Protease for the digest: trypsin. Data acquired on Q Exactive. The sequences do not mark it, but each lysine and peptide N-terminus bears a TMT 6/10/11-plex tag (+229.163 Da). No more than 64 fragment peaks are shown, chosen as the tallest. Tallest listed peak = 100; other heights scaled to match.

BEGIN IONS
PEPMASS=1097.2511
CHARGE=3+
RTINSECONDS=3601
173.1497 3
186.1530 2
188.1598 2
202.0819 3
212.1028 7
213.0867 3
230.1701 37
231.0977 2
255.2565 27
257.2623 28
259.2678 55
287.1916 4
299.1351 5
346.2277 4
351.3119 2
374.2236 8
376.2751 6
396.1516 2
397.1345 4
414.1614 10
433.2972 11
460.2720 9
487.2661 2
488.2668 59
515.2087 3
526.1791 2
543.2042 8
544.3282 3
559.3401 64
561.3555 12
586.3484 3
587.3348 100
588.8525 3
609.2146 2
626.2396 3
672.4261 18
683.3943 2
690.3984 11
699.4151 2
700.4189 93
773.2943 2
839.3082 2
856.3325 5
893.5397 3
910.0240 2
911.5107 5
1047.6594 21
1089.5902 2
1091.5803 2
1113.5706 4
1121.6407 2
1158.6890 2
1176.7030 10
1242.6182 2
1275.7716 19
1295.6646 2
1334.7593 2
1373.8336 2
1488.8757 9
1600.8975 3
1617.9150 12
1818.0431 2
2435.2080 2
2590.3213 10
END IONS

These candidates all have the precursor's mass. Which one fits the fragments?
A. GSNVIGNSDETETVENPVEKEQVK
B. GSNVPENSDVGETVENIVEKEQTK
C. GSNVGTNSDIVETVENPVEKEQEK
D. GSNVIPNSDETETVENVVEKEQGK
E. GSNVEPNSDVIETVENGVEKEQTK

D
The b and y ion matches total 8 for A, 5 for B, 5 for C, 21 for D and 5 for E.

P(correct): 0.99
Fragment annotation: b4 (587.3348); b5 (700.4189); a4 (559.3401); b3 (488.2668); cleaved tag (230.1701); y5 (1047.6594); y7 (1275.7716); a5 (672.4261); y3 (561.3555); y10 (1617.9150); y2 (433.2972); y4 (690.3984); int PNSD (414.1614); y6 (1176.7030); y19 (2590.3213); y9 (1488.8757); a3 (460.2720); b2 (374.2236); int PNSDE (543.2042); int PN (212.1028); y1 (376.2751); int PNS (299.1351); b7 (911.5107); b9 (1113.5706); b1 (287.1916); a2 (346.2277); int SN (202.0819); y3-17 (544.3282); y6^2 (588.8525); y10-17 (1600.8975); int ET-18 (213.0867); y12 (1818.0431); y6-18 (1158.6890); b5-17 (683.3943); parent-17^3 (1091.5803); b10 (1242.6182); y19^2 (1295.6646); int ET (231.0977)